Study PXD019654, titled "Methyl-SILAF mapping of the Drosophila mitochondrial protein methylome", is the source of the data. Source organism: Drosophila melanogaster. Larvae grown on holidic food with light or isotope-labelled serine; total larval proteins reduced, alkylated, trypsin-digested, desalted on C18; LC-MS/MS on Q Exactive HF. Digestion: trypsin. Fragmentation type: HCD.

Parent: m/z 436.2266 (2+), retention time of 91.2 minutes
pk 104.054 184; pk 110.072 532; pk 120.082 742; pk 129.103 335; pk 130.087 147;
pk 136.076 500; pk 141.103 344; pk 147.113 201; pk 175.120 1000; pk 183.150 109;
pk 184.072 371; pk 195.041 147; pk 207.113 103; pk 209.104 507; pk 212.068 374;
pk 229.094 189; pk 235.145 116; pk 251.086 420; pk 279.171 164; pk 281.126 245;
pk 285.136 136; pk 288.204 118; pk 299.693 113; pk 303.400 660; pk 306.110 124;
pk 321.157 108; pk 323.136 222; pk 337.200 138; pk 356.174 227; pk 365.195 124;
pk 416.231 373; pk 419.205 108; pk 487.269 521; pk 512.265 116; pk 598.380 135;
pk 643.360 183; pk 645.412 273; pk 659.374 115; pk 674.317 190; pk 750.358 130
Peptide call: NNGVAHFL, good, 95%
PTMs: none; Theoretical neutral mass: 870.4348 Da; Error: +4.4 ppm; Bonds covered: 4 of 7; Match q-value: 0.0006; Protein match: Mitochondrial-processing peptidase subunit beta (UQCR-C1, Q9VFF0); Specificity: one end was not made by the enzyme; Residues whose order the peaks leave open: G3-V4, F7-L8
Peak labels: 279.171 is y2 | 416.231 is y3 | 487.269 is y4 | 643.360 is y6 | 229.094 is b2 | 212.068 is b2-NH3 | 356.174 is internal-AHF | 365.195 is internal-GVAH | 110.072 is imm. H | 120.082 is imm. F